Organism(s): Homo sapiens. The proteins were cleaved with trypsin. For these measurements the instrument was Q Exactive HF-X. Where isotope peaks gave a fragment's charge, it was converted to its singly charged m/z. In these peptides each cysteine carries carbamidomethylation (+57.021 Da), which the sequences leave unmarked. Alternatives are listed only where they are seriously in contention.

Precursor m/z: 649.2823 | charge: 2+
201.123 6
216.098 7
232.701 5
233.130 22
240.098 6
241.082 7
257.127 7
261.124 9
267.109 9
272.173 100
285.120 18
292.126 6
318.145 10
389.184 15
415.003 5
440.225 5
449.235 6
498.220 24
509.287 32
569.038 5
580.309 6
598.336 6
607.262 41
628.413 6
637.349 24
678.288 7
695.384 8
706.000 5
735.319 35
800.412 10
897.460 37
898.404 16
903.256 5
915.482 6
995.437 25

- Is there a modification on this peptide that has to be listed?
  Yep: phosphorylation on T11.

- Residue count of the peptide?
  Length: 13 residues.

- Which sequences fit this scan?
  GASSPYGAPGT(ph)PR
P(correct): 99%
Also possible: n/a

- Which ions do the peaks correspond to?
  216.098 = b3; 233.130 = internal-PY-CO; 261.124 = internal-PY; 272.173 = y2; 285.120 = b4-H2O; 318.145 = internal-PYG; 389.184 = internal-PYGA; 449.235 = y9-H3PO4²⁺; 498.220 = y9²⁺; 509.287 = y5-H3PO4; 607.262 = y5; 637.349 = y7-H3PO4; 735.319 = y7; 800.412 = y8-H3PO4; 897.460 = y9-H3PO4; 995.437 = y9

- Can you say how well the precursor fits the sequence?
  The calculated value is m/z 649.2823, and the resulting error is +0.1 ppm.